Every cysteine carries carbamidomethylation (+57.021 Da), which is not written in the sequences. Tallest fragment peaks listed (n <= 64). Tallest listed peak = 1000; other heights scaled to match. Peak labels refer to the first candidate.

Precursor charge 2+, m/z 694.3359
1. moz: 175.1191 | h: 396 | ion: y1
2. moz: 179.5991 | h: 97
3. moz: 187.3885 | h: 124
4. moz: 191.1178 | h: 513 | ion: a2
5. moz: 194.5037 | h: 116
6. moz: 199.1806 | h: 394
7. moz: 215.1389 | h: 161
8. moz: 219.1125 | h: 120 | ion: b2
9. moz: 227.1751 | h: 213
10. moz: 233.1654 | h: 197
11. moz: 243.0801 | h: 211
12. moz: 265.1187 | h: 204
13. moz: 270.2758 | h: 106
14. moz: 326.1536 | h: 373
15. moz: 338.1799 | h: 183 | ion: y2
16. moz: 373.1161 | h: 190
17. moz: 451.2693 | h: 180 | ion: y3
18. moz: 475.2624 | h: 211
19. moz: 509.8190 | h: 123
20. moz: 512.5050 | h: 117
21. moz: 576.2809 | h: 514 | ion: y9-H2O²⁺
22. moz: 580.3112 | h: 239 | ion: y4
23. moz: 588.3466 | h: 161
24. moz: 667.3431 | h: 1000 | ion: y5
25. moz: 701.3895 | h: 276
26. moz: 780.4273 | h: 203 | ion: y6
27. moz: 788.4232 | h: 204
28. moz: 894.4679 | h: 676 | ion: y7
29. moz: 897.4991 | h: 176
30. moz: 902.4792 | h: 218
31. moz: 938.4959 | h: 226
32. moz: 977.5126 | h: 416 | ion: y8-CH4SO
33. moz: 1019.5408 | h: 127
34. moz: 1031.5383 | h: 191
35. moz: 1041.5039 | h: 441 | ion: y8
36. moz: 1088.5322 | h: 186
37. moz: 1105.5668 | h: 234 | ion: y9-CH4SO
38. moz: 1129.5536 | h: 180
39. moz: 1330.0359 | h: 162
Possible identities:
  AFQM[Oxidation]NLSEIYR - almost certain
Molecular formula: C61H94N16O19S; Observed mass: 1386.657 Da; Order not fixed by the main ion series: A1-F2

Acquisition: The sample was obtained from Nicotiana benthamiana. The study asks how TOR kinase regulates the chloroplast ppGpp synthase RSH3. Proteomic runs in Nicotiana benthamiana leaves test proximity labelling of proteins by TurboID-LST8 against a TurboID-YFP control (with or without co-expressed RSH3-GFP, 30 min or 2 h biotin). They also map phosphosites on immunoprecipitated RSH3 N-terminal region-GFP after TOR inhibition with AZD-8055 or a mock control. Sample conditions: material: leaf; treatment: biotin labelling; extract: streptavidin enrichment of biotinylated proteins. Enzymatic digestion was performed using trypsin. The measurements used Q Exactive as the mass spectrometer and HCD for fragmentation.